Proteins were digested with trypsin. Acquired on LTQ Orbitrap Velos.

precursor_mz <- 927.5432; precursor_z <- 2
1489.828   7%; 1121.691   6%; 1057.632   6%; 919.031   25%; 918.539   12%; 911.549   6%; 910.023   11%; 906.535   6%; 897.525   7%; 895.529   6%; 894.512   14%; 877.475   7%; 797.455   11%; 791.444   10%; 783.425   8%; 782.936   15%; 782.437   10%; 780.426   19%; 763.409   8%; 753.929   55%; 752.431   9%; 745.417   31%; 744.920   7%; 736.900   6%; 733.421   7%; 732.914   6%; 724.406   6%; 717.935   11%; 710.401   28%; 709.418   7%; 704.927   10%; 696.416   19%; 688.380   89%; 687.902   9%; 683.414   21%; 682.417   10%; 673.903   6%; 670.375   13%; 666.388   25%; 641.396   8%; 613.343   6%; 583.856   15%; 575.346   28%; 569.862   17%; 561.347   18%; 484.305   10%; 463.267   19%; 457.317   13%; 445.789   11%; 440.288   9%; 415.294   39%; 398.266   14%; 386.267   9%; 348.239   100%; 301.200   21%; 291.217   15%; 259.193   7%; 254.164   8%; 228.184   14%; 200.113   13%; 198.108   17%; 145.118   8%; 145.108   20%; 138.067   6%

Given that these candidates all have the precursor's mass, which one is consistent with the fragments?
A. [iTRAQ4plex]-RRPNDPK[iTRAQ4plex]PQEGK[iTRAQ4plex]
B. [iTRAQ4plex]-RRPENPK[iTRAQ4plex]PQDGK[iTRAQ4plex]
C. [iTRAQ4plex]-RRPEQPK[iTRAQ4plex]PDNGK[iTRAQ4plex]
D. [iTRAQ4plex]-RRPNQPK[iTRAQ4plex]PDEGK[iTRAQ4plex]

Candidate B, [iTRAQ4plex]-RRPENPK[iTRAQ4plex]PQDGK[iTRAQ4plex].

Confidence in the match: probable, 90%
Ions assigned: 291.217 = y1; 348.239 = y2; 463.267 = y3; 688.380 = y5; 1057.632 = y7; 457.317 = b2; 683.414 = b4; 797.455 = b5; 894.512 = b6; 583.856 = b7(2+); 696.416 = b9(2+); 753.929 = b10(2+); 782.437 = b11(2+); 670.375 = y5-18; 440.288 = b2-17; 666.388 = b4-17; 780.426 = b5-17; 877.475 = b6-17; 575.346 = b7-17(2+); 687.902 = b9-17(2+); 1489.828 = b10-17; 744.920 = b10-18(2+); 745.417 = b10-17(2+); 918.539 = parent-18(2+); 919.031 = parent-17(2+); 254.164 = RP internal; 484.305 = NPK[iTRAQ4plex] internal; 613.343 = ENPK[iTRAQ4plex] internal; 710.401 = PENPK[iTRAQ4plex] internal; 782.936 = b11(2+)+i